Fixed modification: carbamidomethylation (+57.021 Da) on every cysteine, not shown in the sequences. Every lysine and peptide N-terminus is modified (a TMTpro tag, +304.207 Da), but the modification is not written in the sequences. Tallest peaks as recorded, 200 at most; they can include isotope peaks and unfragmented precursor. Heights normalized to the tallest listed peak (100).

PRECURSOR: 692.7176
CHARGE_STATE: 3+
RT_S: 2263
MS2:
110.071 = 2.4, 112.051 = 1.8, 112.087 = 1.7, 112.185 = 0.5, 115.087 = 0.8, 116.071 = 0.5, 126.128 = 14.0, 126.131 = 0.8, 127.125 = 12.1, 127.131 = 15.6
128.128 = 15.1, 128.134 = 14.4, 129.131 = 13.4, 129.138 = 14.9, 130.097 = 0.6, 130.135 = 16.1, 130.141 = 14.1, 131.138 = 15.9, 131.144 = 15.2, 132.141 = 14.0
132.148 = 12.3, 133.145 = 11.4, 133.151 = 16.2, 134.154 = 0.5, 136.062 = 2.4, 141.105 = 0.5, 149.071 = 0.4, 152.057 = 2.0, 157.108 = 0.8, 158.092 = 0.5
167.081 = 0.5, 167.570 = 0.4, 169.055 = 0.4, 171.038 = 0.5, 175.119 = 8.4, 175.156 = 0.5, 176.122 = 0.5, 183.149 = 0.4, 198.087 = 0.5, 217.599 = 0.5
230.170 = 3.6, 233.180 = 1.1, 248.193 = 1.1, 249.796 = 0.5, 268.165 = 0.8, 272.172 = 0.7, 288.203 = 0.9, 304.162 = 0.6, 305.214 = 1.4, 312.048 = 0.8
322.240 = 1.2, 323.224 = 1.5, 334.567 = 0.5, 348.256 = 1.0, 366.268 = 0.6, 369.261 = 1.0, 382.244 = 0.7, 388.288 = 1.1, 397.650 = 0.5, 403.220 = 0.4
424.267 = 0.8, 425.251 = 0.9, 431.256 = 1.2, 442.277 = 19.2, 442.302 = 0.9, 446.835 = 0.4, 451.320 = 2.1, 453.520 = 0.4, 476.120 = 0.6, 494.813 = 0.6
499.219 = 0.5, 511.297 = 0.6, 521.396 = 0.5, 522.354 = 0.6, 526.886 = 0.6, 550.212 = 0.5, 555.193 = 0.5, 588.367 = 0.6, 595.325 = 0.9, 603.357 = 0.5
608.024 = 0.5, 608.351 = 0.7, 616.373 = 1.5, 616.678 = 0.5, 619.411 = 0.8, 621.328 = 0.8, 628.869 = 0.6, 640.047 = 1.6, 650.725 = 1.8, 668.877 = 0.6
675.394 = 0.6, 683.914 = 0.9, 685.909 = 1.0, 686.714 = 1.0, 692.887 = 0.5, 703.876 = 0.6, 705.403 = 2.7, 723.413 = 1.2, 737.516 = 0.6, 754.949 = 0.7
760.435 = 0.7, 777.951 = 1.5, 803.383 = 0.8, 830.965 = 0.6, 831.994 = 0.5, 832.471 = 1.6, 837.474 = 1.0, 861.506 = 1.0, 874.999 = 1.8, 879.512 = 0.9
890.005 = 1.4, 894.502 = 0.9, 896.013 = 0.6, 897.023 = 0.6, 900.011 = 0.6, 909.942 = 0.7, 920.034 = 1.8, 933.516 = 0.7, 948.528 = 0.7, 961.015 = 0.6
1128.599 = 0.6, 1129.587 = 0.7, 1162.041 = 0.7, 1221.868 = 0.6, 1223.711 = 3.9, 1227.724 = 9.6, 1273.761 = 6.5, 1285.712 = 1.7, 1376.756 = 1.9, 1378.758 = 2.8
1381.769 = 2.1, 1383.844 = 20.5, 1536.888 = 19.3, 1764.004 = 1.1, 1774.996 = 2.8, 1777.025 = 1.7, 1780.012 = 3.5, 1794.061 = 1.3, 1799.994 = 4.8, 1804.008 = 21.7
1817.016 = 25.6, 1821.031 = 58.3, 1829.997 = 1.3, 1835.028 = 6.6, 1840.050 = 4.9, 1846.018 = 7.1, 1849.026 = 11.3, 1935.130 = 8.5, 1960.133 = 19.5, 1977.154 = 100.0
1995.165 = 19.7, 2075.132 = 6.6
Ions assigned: imm(H) at 110.071, imm(R-17) at 112.087, tag reporter at 126.128, tag reporter at 126.131, tag reporter at 127.125, tag reporter at 127.131, tag reporter at 128.128, tag reporter at 128.134, tag reporter at 129.131, tag reporter at 129.138, tag reporter at 130.135, tag reporter at 130.141, tag reporter at 131.138, tag reporter at 131.144, tag reporter at 132.141, tag reporter at 132.148, tag reporter at 133.145, tag reporter at 133.151, tag reporter at 134.154, y1-18 at 157.108, y1-17 at 158.092, y1 at 175.119, y1 13C at 176.122, y2 at 288.203, whole tag at 305.214, b1(2+) at 369.261, y4-18 at 424.267, y4-17 at 425.251, y8-98(2+) at 431.256, y4 at 442.277, b4(2+) at 494.813, y5-98 at 511.297, y6-98 at 608.351, y12-98(2+) at 621.328, b6-17(2+) at 628.869, b7(2+) at 685.909, precursor-18(3+) at 686.714, y7-98 at 705.403, b1 at 737.516, y7 at 803.383, y8-98 at 861.506, b6 at 1273.761, b9-98 at 1536.888
Plausible peptides: {"KGGHERPPS[+79.9663]PGLR": "highly likely"}
Mods: phosphorylation on S9
Molecular formula: C75[13C]14H149N24[15N]4O26P
Error: +1.1 ppm
Matched intensity: 41%
Cleavages seen: 7 of 12
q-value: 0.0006
Protein match: Pleckstrin homology-like domain, family B, member 1 (Phldb1, A0ABK0LXJ5)
Location: 432-444
Organism: Rattus norvegicus
Stretches of unproven order: G2-H4, E5-R6, P8-S9, P10-G11

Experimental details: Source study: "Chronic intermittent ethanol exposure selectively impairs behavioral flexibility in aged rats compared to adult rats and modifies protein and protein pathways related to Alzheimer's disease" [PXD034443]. The specimen is from Rattus norvegicus. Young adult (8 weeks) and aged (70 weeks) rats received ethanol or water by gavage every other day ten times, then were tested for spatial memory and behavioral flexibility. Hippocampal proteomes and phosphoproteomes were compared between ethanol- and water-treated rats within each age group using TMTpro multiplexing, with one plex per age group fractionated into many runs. Sample conditions: material: hippocampus; time: aged (70 weeks old at start); extract: phosphopeptide enrichment; tmt mix: ethanol gavage and water gavage rats; fraction: 4. Cleaved with trypsin. Measurements were performed with Q Exactive HF as the instrument.